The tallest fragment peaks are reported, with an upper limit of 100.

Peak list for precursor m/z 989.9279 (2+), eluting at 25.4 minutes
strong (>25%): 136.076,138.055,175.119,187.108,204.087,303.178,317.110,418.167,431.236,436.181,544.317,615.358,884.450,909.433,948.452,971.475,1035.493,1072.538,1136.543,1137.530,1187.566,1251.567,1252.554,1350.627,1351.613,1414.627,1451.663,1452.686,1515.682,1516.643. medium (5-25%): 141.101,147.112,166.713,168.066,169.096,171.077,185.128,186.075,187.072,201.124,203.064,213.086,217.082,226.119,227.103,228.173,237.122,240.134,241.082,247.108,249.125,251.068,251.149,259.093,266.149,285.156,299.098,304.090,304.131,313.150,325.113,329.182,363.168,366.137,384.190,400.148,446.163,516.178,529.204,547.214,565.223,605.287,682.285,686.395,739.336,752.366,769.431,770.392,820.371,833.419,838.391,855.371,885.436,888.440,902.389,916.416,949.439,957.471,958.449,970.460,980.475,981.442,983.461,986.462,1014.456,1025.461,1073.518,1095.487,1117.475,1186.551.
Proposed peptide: SDGGFTYDTSDM[Oxidation]AALQQR
How sure: 99%
Chemical formula: C81H123N23O33S
Precursor mass error: +1.9 ppm
Explained intensity: 40%
Neutral mass: 1977.841 Da
Residues the ladder does not order: S1-D2
Fragment assignments:
136.076: imm(Y)
175.119: y_1
203.064: b_2
299.098: b_4-H2O
303.178: y_2
317.110: b_4
363.168: internal GGFT
431.236: y_3
446.163: b_5-H2O
544.317: y_4
547.214: b_6-H2O
565.223: b_6
615.358: y_5
686.395: y_6
769.431: y_7-CH4SO
833.419: y_7
948.452: y_8
1035.493: y_9
1072.538: y_10-CH4SO
1136.543: y_10
1187.566: y_11-CH4SO
1251.567: y_11
1350.627: y_12-CH4SO
1414.627: y_12
1515.682: y_13

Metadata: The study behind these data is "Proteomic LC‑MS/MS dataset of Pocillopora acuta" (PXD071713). Source species: Pocillopora acuta. Recorded for this sample: material: whole larvae (pool of 10); time: stage 4 settler. Peptides were generated by digestion with trypsin. Fragment spectra were generated by HCD and measured on Q Exactive HF.